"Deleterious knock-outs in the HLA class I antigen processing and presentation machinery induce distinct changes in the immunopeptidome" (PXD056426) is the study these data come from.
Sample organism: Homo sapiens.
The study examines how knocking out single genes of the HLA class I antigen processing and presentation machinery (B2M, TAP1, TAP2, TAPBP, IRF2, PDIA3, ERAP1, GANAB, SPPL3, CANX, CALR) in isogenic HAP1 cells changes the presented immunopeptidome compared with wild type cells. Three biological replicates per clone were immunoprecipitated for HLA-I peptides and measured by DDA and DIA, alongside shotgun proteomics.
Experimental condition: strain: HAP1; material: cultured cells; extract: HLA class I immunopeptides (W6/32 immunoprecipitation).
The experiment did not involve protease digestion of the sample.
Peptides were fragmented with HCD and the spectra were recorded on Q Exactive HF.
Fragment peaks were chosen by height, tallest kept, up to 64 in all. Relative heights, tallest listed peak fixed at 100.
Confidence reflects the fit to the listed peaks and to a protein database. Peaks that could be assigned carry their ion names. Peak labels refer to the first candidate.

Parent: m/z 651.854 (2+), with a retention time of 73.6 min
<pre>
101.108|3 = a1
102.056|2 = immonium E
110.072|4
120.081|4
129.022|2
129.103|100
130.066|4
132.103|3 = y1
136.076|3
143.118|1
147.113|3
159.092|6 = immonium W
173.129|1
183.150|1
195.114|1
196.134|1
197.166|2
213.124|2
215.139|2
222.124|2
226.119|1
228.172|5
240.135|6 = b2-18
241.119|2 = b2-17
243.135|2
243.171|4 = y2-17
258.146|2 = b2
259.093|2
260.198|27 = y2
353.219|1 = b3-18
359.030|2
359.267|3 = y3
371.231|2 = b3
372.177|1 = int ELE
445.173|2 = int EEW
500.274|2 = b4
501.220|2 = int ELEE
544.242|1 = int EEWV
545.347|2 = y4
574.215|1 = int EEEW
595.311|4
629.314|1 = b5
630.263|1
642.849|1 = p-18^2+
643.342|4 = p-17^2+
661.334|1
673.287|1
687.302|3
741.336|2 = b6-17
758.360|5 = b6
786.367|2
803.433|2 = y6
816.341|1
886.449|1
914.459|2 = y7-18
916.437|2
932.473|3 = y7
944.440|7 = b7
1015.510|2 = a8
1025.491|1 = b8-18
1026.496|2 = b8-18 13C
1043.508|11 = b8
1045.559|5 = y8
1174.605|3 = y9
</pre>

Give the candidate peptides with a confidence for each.
KELEEEWVKL (99%)

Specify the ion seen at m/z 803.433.
The ion y6 gives the peak at m/z 803.433; it corresponds to the last 6 residues (EEWVKL), charge 1+.

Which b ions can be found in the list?
b2, b3, b4, b5, b6, b7 and b8.